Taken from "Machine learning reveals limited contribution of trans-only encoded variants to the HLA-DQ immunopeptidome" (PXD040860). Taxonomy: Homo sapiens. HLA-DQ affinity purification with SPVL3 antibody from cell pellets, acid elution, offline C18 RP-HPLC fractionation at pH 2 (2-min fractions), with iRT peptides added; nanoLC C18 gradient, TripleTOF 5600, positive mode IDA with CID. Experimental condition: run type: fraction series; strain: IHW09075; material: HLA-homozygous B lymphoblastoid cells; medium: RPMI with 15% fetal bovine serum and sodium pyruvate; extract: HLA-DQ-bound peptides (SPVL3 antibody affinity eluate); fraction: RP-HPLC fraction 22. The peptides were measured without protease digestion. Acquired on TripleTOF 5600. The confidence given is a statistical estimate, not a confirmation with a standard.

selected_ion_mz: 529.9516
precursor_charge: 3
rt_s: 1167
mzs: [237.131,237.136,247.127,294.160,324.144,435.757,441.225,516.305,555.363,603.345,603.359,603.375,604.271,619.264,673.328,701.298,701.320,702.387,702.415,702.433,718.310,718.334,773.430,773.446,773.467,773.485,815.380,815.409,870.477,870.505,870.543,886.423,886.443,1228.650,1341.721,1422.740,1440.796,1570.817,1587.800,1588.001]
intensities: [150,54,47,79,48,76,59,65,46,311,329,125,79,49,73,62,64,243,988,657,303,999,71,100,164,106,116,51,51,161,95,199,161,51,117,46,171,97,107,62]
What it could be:
1. VHGFYNPAVSRIVE: very strong, 99%
Elemental formula: C73H110N20O20; Organism: Homo sapiens; Precursor neutral mass: 1586.833 Da; Residues whose order the peaks leave open: V1-H2
What each peak is: y2 247.13 | y4 516.31 | y5 603.35 | y6 702.42 | y7 773.45 | y8 870.51 | y8++ 435.76 | b2 237.14 | b3 294.16 | b4 441.23 | b5 604.27 | b6 718.33 | b7 815.38 | b8 886.42 | b11 1228.65 | b12 1341.72 | b13 1440.80 | b6-NH3 701.30 | b13-H2O 1422.74